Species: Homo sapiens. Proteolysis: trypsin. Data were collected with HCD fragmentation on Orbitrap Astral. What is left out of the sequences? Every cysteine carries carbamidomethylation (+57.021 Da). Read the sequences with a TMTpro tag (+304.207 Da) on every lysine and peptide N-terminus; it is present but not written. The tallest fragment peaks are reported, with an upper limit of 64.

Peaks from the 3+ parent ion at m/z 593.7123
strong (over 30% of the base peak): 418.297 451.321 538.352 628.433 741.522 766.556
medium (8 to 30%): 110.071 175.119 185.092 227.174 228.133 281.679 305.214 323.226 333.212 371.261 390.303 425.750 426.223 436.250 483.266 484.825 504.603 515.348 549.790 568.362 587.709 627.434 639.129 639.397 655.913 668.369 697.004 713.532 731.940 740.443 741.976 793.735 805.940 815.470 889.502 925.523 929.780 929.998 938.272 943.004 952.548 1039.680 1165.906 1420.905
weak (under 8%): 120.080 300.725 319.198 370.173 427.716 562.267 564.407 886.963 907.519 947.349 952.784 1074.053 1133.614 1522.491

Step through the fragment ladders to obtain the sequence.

The precursor's neutral mass is 1778.115 Da, given m/z 593.7123 and charge 3+.

y ions in order from the C-terminus, measured from water plus a proton (19.018):
y1 451.321: +432.303 = K(+304.21)
y2 538.352: +87.031 = S
y3 639.397: +101.045 = T
y4 740.443: +101.046 = T
y? 925.523: +185.080 = maybe A + N, or G + Q; order not shown
Last y -> MH+ (whole peptide): 853.60 = a stretch that the mass alone does not identify

b ladder, read from the N-terminal end, beginning with a proton (1.007):
b1 418.297: +417.290 = L/I with the terminal +304.21
b2 515.348: +97.051 = P
b3 628.433: +113.085 = L/I
b4 741.522: +113.089 = L/I
b? 1039.680: +298.158 = a stretch that the mass alone does not identify

Between the cleavages of b 741.522 and y 925.523, by the precursor mass: 113.08 = L/I

So far the sequence reads LPLLL(185.080 Da)TTSK, with masses in place of the unread parts. Mass does not tell L from I, so L stands for either.

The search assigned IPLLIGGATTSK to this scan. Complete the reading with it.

185.080: GGA, 185.080 by calculation
Its calculated mass is 1778.116 Da, and the precursor gives 1778.115.

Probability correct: 0.99
Fragment assignments:
418.297,b1
741.522,b4
538.352,y2
628.433,b3
451.321,y1
587.709,parent-H2O+++
639.397,y3
228.133,internal-IGG
925.523,y7
305.214,tag ion
740.443,y4
425.750,y6-H2O++
515.348,b2
1039.680,b8
390.303,a1
227.174,internal-LL
907.519,y7-H2O